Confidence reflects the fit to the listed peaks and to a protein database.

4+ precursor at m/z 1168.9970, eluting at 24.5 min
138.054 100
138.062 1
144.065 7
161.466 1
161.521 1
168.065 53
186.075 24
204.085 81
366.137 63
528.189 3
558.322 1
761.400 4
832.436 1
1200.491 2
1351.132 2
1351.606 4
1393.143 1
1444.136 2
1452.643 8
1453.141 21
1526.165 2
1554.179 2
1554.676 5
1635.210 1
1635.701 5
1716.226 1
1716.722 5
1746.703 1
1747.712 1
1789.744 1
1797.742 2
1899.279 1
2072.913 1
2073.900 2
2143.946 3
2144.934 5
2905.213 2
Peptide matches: unknown
Precursor neutral mass: 4671.959 Da

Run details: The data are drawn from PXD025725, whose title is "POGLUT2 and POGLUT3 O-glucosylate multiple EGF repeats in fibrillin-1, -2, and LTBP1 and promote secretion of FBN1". The sample was obtained from Homo sapiens. Sample conditions: strain: HEK293T; material: recombinant protein purified from conditioned medium; genotype: wild type; protein: LTBP1. The proteins were cleaved with trypsin. Instrument: Q Exactive, HCD.